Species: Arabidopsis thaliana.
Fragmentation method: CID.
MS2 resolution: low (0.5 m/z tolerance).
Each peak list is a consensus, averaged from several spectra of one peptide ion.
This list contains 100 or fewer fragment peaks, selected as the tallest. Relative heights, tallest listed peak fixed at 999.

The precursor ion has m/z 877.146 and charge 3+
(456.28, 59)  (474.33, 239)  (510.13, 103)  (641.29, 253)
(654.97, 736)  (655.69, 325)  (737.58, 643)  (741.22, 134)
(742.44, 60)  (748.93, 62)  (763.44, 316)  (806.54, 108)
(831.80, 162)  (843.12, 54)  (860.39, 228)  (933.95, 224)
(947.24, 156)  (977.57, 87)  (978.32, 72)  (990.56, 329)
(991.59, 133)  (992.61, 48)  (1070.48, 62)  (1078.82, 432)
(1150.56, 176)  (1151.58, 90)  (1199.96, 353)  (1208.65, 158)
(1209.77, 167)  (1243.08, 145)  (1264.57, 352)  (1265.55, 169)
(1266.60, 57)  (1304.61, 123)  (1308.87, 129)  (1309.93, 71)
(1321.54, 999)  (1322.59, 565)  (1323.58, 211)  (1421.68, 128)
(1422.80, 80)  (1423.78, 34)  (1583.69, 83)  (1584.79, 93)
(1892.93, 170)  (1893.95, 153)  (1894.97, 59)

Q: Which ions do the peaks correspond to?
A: 456.28 [y4-18] | 474.33 [y4] | 654.97 [b6(2+)] | 737.58 [b1] | 763.44 [y7] | 806.54 [a2] | 860.39 [y8-17] | 933.95 [b12(2+)] | 947.24 [y18(2+)] | 977.57 [b13(2+)] | 990.56 [y9] | 991.59 [y9 iso1] | 1078.82 [b15(2+)] | 1150.56 [y10] | 1151.58 [y10 iso1] | 1199.96 [b17(2+)] | 1209.77 [b5] | 1264.57 [y12] | 1265.55 [y12 iso1] | 1304.61 [y13-17] | 1308.87 [b6] | 1309.93 [b6 iso1] | 1321.54 [y13] | 1322.59 [y13 iso1] | 1583.69 [y15] | 1584.79 [y15 iso1] | 1892.93 [y18] | 1893.95 [y18 iso1]

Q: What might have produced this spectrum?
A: (+304.21)-K(+304.21)PVLYVGGGC(+57.02)LNSSDELGR 99%

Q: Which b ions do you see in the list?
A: b1, b5, b6, b12, b13, b15 and b17.

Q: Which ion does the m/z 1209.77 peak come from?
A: The ion observed at m/z 1209.77 is b5. It represents the first 5 residues (KPVLY), charge 1+.